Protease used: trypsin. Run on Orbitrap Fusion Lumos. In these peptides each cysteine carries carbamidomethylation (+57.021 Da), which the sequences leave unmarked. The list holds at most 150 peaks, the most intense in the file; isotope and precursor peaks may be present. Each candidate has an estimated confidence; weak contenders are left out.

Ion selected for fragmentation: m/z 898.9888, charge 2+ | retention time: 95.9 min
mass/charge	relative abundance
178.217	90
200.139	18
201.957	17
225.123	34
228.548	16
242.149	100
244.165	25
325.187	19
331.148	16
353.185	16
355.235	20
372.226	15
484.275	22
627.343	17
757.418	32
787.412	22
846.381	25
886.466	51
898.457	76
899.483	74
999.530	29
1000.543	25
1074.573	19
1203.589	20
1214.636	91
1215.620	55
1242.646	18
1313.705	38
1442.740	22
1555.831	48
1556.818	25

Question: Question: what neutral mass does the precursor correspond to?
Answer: Using (m/z − 1.00728) × 2, the mass is 1795.963 Da.

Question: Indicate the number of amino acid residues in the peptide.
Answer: The peptide is 16 residues long.

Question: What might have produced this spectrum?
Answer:
  LQLEVSQLEGSLQQPK (confident)

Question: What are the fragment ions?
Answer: 225.123 (b2-NH3), 242.149 (b2), 244.165 (y2), 355.235 (b3), 372.226 (y3), 484.275 (b4), 757.418 (y7), 886.466 (y8), 1214.636 (y11), 1313.705 (y12), 1442.740 (y13), 1555.831 (y14)